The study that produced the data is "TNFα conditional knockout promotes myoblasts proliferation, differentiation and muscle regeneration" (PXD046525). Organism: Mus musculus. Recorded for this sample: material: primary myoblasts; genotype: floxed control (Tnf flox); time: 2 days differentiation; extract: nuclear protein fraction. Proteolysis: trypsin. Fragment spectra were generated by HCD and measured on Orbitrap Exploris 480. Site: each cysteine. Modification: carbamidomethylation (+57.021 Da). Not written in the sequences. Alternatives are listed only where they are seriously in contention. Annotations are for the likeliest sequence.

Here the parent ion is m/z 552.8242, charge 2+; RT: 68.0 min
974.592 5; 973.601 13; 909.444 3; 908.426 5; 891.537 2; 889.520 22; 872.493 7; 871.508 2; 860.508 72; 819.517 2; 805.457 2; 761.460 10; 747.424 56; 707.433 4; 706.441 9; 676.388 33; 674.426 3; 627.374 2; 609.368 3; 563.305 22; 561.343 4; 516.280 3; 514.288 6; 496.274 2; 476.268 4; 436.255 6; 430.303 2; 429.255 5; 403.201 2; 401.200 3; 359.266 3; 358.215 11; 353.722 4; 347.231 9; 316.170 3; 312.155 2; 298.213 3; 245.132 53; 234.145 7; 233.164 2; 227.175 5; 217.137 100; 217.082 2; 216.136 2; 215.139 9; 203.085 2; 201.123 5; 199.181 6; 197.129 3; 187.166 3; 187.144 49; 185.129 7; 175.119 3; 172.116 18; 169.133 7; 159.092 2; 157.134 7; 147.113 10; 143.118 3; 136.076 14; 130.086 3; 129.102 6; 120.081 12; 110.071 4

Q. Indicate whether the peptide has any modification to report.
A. No, nothing to report.

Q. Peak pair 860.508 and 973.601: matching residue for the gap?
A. Measured gap 113.093 versus residue mass 113.084: a match to leucine or isoleucine (L/I).

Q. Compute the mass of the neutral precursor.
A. By the relation M = (m/z − 1.00728) × 2, M is 1103.634 Da.

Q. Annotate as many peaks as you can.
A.
mz,ion
147.11,y1 +K
234.15,y2 +S
347.23,y3 +L
476.27,y4 +E
563.31,y5 +S
676.39,y6 +I
747.42,y7 +A
860.51,y8 +L
973.60,y9 +L
245.13,b2 +ML
358.22,b3 +L
429.26,b4 +A
871.51,b8
129.10,y1-H2O
130.09,y1-NH3
216.14,y2-H2O
217.14,a2
157.13,int. LA-CO
185.13,int. LA
199.18,int. LL-CO
201.12,int. IS
217.08,int. SE
227.18,int. LL
298.21,int. LLA
401.20,int. AISE

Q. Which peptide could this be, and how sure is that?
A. {"MLLAISELSK": "90%"}

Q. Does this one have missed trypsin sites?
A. None present.

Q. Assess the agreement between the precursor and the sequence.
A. theoretical_mz=552.8203; error=+7.1 ppm.

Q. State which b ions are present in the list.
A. b2, b3, b4 and b8.